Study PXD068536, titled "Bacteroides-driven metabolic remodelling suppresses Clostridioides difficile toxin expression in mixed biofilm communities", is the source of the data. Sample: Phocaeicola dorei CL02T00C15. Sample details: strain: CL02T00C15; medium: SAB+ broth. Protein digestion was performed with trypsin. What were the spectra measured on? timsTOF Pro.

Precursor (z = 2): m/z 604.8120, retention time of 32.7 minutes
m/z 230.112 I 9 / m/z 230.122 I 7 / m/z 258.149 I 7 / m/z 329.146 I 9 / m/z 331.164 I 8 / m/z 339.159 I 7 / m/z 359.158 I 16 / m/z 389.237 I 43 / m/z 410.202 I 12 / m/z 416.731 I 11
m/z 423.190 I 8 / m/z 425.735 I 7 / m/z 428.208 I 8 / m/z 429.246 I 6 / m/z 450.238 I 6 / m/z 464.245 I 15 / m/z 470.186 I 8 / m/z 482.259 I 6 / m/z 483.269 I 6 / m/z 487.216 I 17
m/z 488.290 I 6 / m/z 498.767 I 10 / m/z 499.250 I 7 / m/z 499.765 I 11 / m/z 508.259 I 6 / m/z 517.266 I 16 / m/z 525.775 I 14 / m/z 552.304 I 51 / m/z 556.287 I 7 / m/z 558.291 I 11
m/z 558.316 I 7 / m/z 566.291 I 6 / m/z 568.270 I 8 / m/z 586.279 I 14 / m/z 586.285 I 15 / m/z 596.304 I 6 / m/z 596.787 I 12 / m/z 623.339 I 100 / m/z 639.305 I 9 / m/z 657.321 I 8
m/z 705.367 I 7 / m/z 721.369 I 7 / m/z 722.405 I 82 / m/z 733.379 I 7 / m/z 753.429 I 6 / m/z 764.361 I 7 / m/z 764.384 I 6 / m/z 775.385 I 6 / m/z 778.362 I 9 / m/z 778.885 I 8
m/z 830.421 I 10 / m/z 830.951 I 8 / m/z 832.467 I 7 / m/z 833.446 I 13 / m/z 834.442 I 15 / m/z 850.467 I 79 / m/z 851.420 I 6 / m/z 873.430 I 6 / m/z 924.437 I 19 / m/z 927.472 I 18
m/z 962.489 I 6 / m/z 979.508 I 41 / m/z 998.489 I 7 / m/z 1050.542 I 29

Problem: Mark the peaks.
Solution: 230.11 b3, 258.15 y2-H2O, 329.15 int(AEQ), 359.16 b4, 389.24 y3, 416.73 y7-H2O^2, 425.74 y7^2, 470.19 b5-NH3, 487.22 b5, 517.27 y9-NH3^2, 525.78 y9^2, 552.30 y4, 558.29 a6, 568.27 b6-H2O, 586.29 b6, 596.30 p-NH3^2, 623.34 y5, 639.31 b7-H2O, 657.32 b7, 722.41 y6, 832.47 y7-H2O, 833.45 y7-NH3, 850.47 y7, 962.49 y8-NH3, 979.51 y8, 1050.54 y9

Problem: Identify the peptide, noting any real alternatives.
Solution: SAAEQVAYLEK, very strong, 99%